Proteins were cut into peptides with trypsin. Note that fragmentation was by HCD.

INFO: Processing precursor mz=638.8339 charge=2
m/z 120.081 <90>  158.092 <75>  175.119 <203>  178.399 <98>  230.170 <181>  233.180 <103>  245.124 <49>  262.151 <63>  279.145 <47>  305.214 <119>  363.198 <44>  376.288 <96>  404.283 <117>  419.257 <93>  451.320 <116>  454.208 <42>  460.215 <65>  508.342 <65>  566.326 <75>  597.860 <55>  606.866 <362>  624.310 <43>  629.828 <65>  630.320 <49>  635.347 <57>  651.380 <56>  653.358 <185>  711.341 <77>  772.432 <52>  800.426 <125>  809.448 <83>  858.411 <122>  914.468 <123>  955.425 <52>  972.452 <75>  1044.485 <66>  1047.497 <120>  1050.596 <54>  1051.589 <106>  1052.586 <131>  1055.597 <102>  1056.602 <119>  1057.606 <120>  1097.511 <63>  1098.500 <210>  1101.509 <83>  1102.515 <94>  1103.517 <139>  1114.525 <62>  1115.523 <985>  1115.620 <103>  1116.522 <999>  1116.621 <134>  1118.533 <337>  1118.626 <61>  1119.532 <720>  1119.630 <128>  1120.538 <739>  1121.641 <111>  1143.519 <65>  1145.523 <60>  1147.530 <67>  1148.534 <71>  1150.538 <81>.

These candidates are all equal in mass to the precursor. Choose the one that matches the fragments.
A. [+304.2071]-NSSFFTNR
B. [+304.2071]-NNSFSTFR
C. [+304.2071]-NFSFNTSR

Option C: [+304.2071]-NFSFNTSR. b and y ion matches: 3 for A, 3 for B and 11 for C.

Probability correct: 99%
Ion assignments: 175.12: y1; 262.15: y2; 363.20: y3; 624.31: y5; 711.34: y6; 858.41: y7; 419.26: b1; 566.33: b2; 653.36: b3; 800.43: b4; 914.47: b5; 158.09: y1-NH3; 245.12: y2-NH3; 460.22: y4-NH3; 635.35: b3-H2O; 772.43: a4; 629.83: parent-H2O(2+); 630.32: parent-NH3(2+); 120.08: imm. F; 305.21: intact tag